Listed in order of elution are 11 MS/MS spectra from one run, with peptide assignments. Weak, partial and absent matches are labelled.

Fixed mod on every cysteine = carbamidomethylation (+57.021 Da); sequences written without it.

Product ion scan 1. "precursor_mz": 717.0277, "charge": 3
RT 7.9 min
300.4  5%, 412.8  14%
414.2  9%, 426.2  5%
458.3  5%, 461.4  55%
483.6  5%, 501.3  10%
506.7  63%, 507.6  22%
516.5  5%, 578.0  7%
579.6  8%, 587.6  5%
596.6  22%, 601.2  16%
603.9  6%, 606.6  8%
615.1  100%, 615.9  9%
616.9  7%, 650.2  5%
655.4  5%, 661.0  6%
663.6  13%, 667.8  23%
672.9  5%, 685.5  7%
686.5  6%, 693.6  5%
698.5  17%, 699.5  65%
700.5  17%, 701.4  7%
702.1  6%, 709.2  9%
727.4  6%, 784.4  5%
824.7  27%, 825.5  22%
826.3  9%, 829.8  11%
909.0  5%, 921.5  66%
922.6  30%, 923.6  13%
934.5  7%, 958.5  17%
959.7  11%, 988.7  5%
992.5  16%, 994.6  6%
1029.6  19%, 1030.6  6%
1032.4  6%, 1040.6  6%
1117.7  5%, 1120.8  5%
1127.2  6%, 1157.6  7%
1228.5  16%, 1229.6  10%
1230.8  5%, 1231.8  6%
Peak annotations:
y5+ 501.3
y7+ +PE 727.4
y8++ +P 412.8
y9+ +P 921.5
y9++ 461.4
y10+ +A 992.5
y11+ +K 1120.8
y12++ +A 596.6
y13++ +E 661.0
b8+ 958.5
b9+ +A 1029.6
b10+ +K 1157.6
b10++ 579.6
b11+ +A 1228.5
b11++ 615.1
b12++ +P 663.6
b4-H2O+ 426.2
y9+ iso1 922.6
b8+ iso1 959.7
b9+ iso1 1030.6
b11+ iso1 1229.6
Rank 1: SRAEQEQEAKAPPPEPGATR
Reliability: 0.90
Protein: Ran-binding protein 3 (Ranbp3, A0A8I5ZVI9)

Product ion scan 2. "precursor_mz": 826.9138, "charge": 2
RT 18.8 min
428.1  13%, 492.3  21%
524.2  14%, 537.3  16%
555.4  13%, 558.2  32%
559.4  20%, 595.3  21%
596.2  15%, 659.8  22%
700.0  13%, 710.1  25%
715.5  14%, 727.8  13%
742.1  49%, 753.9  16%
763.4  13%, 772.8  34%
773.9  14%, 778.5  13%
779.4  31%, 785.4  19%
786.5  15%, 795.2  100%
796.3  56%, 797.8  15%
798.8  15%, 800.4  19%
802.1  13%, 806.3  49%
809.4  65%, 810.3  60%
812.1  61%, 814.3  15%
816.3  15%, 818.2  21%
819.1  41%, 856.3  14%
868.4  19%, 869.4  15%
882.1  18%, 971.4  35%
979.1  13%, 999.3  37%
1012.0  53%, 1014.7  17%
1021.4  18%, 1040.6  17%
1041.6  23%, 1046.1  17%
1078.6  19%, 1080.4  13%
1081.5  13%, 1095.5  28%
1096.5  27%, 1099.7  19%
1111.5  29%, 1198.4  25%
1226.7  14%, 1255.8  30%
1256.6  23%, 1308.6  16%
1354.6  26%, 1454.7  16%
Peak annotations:
y5+ 558.2
y7+ +NL 785.4
y10+ +M[Oxidation]YM 1226.7
y11+ +Q 1354.6
y12++ +K 742.1
b7+ 868.4
b9+ +NL 1095.5
Rank 1: GIKQM[Oxidation]YMNLPQGEK
Reliability: 0.65
Runners-up: GIKQMYM[Oxidation]NLPQGEK (0.25)
Localization is not certain.

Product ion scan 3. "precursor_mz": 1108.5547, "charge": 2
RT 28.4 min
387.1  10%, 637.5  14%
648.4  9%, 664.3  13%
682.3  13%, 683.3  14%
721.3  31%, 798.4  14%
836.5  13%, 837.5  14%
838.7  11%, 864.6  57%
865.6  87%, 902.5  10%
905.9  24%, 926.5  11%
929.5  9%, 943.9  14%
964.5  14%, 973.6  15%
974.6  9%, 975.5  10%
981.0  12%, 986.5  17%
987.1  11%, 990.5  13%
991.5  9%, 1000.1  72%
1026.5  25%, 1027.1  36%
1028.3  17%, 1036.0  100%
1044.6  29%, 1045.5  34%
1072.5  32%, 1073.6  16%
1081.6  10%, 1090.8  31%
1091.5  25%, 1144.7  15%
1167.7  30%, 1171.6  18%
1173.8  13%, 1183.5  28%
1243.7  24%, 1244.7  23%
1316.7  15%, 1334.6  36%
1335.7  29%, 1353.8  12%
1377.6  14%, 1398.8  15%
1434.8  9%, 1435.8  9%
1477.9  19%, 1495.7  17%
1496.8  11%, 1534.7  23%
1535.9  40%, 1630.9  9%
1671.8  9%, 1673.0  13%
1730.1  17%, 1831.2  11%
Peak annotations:
y7+ 721.3
y8+ +D 836.5
y10+ +VH 1072.5
y11+ +V 1171.6
y12+ +Y 1334.6
y15+ +HTV 1671.8
y17++ +EG 929.5
b7+ 682.3
b10+ +TVY 1045.5
b11+ +V 1144.7
b12+ +V 1243.7
b14+ +HD 1495.7
b19++ 1000.1
y6+ or b7-H2O+ 664.3
b15-H2O+ or y14+ 1534.7
y10+ iso1 1073.6
b12+ iso1 1244.7
y12+ iso1 1335.7
b14+ iso1 1496.8
Rank 1: TGISEGHTVYVVHDGFEGLAK
Reliability: 0.99
Protein: ATP-dependent 6-phosphofructokinase, liver type (Pfkl, P30835)

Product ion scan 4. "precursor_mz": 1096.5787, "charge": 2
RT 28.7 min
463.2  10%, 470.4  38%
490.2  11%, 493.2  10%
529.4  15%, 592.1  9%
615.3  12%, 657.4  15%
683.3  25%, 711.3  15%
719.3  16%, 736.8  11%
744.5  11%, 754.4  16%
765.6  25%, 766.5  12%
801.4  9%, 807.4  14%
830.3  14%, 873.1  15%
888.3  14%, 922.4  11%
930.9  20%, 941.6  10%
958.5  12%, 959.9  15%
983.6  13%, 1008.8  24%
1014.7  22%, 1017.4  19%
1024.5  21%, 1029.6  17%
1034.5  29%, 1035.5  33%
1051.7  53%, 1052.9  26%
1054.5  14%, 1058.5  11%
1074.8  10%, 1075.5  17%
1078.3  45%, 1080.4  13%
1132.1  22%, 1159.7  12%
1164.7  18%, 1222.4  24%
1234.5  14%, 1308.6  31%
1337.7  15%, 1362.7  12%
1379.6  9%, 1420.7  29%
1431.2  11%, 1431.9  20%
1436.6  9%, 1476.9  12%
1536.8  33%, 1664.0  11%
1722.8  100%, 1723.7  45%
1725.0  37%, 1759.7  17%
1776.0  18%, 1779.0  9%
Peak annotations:
y4+ 470.4
y8+ 830.3
y9+ +Q 958.5
y10+ +A 1029.6
y13+ +YVE 1420.7
b5+ 529.4
b6+ +K 657.4
b9+ +DYV 1034.5
b11+ +EA 1234.5
b12+ +Q 1362.7
b16+ 1722.8
y9-NH3+ 941.6
b7-H2O+ 754.4
a7+ 744.5
b16+ iso1 1723.7
Rank 1: TGKEIKDYVEAQSGTDPLLK
Reliability: 0.90
Protein: Guanine nucleotide-binding protein subunit gamma (Gngt2, A6HIB3)

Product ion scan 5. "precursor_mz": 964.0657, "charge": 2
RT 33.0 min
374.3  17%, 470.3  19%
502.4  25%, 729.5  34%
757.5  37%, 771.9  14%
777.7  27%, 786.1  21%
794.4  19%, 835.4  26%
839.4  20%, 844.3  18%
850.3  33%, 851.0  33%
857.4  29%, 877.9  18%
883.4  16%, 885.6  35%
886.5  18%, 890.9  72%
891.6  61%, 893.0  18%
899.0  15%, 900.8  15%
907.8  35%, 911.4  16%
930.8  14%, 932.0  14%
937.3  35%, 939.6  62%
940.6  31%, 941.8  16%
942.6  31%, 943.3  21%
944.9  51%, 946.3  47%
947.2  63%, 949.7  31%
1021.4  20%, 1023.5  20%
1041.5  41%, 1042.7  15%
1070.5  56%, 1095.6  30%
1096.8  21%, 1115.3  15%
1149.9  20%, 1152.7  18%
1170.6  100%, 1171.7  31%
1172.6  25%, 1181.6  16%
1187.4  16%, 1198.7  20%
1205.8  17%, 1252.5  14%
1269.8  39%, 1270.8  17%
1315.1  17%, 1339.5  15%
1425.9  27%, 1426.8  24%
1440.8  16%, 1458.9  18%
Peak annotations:
y3+ +NLK 374.3
y4+ +K 502.4
y6+ +NL 729.5
y7+ +Q 857.4
y9+ +AL 1041.5
y10+ +E 1170.6
y11+ +V 1269.8
y14++ +LST 786.1
y16++ +KD 907.8
b4+ 470.3
b7+ +STV 757.5
b10+ +EAL 1070.5
b11+ +Q 1198.7
b13+ +NL 1425.9
y7-H2O+ 839.4
y10-H2O+ 1152.7
y13-NH3+ 1440.8
b11-NH3+ 1181.6
y10+ iso1 1171.7
y11+ iso1 1270.8
b13+ iso1 1426.8
Rank 1: IKDLSTVEALQNLKNLK
Reliability: 0.99
Protein: Acidic leucine-rich nuclear phosphoprotein 32 family member E (Anp32e, Q5XIE0)

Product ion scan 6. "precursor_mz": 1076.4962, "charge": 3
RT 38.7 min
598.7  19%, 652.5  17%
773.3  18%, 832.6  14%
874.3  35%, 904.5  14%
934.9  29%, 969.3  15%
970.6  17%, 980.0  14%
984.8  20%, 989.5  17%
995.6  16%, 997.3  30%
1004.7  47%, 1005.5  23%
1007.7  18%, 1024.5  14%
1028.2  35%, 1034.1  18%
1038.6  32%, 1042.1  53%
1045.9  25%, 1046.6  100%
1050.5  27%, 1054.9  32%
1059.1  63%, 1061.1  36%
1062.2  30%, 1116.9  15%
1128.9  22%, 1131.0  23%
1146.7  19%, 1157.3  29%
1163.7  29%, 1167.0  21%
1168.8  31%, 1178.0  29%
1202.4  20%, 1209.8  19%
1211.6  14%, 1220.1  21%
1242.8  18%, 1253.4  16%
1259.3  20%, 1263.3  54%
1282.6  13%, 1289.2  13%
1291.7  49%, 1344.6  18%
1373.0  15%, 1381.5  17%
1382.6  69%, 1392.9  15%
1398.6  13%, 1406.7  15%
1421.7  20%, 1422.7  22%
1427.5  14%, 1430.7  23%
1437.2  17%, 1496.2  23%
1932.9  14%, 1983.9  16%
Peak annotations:
y6+ 773.3
y7+ +T 874.3
y8+ +D 989.5
y9+ +G 1046.6
y22++ 1263.3
y23++ +Y 1344.6
b7+ 832.6
b10+ +EEY 1253.4
b16++ 934.9
b17+ +D 1983.9
b18++ +V 1042.1
b21++ +VGD 1178.0
b25++ 1381.5
b21-H2O++ 1168.8
a11+ 1282.6
Rank 1: AIKQVYEEEYGSNLEDDVVGDTSGYYQR
Reliability: 0.90
Protein: Annexin (Anxa5, A0A8I6AM08)

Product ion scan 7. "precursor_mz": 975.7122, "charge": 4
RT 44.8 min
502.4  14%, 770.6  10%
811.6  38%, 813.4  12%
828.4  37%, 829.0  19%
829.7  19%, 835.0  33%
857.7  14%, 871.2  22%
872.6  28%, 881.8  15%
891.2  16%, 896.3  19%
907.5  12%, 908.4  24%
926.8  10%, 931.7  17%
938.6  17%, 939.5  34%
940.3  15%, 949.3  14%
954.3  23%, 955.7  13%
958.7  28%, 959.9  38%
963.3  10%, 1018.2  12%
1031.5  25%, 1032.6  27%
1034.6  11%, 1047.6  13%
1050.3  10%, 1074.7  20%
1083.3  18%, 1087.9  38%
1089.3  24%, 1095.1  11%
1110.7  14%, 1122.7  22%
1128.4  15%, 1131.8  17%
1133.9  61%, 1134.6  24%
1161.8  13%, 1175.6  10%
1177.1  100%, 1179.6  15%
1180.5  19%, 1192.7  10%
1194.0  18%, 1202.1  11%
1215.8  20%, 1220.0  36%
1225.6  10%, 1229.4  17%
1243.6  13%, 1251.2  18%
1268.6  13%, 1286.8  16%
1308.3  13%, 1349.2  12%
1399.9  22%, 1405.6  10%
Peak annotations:
y4+ 502.4
y7+ +PLV 811.6
y8+ +Q 939.5
y10+ +EF 1215.8
y11+ +A 1286.8
y12+ +L 1399.9
y19++ 1074.7
b14++ 828.4
b19++ 1122.7
b22++ +GTV 1251.2
b30+++ 1133.9
b32+++ +EE 1220.0
Rank 1: KYEATLEKCCAEGDPPACYGTVLAEFQPLVEEPK
Reliability: 0.90
Protein: Albumin (Alb, P02770)

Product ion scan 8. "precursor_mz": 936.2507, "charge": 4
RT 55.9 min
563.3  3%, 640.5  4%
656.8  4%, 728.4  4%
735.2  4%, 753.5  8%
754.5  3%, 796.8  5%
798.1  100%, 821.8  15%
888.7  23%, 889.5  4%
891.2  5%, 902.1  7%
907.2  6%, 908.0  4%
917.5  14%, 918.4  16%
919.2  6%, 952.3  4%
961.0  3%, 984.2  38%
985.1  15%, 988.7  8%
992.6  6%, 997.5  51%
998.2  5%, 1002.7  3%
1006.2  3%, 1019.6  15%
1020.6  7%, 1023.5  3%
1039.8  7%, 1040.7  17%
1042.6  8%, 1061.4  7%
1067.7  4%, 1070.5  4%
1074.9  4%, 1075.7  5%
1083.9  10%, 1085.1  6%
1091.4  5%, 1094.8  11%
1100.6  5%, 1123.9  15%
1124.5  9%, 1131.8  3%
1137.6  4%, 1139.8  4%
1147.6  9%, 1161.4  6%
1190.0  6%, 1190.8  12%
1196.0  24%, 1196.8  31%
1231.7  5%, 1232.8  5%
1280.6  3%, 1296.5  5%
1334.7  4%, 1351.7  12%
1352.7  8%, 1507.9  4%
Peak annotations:
y6+ 728.4
y17++ 984.2
y18++ +A 1019.6
y19++ +Q 1083.9
y20++ +Q 1147.6
y21++ +P 1196.0
y21+++ 798.1
y22++ +A 1231.7
y22+++ 821.8
y27+++ 997.5
y29+++ +YE 1094.8
y30+++ +S 1123.9
b6+ 753.5
b11+ 1280.6
b12+ +A 1351.7
b16++ 888.7
b27++ 1507.9
b6+ iso1 754.5
Rank 1: LFISYEPSTLEAPQQAPALTDLTREELLAQIQR
Reliability: 0.90

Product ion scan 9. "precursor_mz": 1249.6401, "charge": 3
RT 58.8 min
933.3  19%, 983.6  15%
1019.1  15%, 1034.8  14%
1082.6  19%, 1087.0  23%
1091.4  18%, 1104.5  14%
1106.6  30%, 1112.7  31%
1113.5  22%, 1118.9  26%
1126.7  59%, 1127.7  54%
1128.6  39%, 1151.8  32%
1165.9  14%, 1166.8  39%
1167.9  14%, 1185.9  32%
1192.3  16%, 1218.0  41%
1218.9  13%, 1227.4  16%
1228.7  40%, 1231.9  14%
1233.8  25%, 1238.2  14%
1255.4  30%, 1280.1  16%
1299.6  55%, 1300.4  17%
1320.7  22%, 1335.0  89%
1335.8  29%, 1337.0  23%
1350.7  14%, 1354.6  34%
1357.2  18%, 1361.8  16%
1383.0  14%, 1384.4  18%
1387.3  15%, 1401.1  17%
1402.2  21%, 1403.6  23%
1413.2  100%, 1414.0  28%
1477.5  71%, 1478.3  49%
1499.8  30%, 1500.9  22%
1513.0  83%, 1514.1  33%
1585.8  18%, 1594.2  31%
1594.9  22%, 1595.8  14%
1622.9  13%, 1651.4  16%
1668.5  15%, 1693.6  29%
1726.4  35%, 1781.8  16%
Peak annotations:
y11+ 1126.7
y14+ +PYI 1499.8
y23++ 1299.6
y24++ +A 1335.0
y25++ +V 1384.4
y26++ +G 1413.2
y27++ +E 1477.5
y28++ +A 1513.0
y29++ +Y 1594.2
b15+ 1622.9
b29+++ 1087.0
b24-H2O++ or a13+ 1350.7
y32++ or y16-H2O+ 1781.8
y14+ iso1 1500.9
Rank 1: ALIDM[Oxidation]YAEGVADLDEIVLHYPYIPPGEKEASLAK
Reliability: 0.90
Protein: Glutathione S-transferase alpha-3 (Gsta3, P04904)

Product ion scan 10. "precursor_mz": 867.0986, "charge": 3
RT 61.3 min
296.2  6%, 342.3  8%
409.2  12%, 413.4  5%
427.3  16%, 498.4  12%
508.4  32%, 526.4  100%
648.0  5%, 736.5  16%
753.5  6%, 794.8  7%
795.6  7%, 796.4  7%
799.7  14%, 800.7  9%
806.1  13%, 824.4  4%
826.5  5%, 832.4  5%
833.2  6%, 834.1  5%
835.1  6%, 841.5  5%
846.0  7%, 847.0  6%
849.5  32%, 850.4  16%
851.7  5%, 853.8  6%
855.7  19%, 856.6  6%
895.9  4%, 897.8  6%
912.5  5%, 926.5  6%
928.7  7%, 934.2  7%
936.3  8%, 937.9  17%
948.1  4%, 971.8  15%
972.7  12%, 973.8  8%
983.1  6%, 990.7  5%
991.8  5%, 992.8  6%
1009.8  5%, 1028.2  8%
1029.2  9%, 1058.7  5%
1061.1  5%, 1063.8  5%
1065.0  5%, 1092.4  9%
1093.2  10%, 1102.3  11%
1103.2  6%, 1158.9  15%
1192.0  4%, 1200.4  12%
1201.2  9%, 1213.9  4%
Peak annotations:
y7+ 753.5
y15++ 806.1
y18++ +AEM 971.8
y19++ +L 1028.2
y20++ +A 1063.8
y21++ +G 1092.4
y23++ +SE 1200.4
b22++ 1102.3
y7-NH3+ 736.5
y8-NH3+ 849.5
b22-H2O++ 1093.2
y8-NH3+ iso1 850.4
Rank 1: VTSEGALAEMLGADLQM[Oxidation]LSGDPHLK
Reliability: 0.80
Runners-up: VTSEGALAEM[Oxidation]LGADLQMLSGDPHLK (0.05)
Localization is not certain.
Protein: Retinol-binding protein 3 (Rbp3, G3V8Q4)

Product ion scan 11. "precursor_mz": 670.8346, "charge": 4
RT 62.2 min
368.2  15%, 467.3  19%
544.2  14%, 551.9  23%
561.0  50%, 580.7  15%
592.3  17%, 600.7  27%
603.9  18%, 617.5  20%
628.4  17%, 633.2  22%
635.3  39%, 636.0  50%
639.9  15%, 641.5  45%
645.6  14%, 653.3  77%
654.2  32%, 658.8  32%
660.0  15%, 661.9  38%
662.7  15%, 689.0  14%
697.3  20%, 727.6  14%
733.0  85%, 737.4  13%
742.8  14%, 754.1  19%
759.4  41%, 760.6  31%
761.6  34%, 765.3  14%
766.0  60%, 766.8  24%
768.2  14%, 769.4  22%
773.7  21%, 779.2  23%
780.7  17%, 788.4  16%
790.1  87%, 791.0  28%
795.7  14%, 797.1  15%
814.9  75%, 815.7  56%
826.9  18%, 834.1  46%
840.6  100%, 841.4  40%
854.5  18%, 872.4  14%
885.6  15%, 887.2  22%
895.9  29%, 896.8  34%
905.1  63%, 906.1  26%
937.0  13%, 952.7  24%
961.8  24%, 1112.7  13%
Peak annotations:
y11++ 697.3
y12++ +E 761.6
y13++ +G 790.1
y14++ +T 840.6
y14+++ 561.0
y15++ +E 905.1
y15+++ 603.9
y16++ +L 961.8
y16+++ 641.5
b3+ +YGF 368.2
b4+ +V 467.3
b6+ +YE 759.4
b7+ +L 872.4
b11-H2O++ 636.0
Rank 1: YGFVYELETGEQFLETIEKEQK
Reliability: 0.90
Protein: Phosducin (Pdc, P20942)

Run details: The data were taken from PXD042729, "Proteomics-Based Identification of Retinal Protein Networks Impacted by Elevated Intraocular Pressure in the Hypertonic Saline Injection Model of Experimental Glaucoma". organism=Rattus norvegicus. The study asks how elevated intraocular pressure changes the retina proteome in a rat model of glaucoma. Ocular hypertension was induced in male retired breeder Brown Norway rats by hypertonic saline injection into an episcleral vein, and retinae were collected three weeks later. These were compared with normotensive control retinae by label-free shotgun proteomics, with selected proteins verified by targeted PRM. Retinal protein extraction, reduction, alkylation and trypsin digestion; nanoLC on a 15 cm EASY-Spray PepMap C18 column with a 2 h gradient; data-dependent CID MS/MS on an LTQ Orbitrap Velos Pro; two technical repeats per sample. Conditions of this sample: strain: Brown Norway; material: retina; health: ocular hypertension; treatment: hypertonic saline episcleral vein injection; time: 3 weeks after ocular hypertension. Enzyme: trypsin. Instrument used: LTQ Orbitrap Velos. Low-resolution MS/MS; allow 0.5 m/z on fragment masses.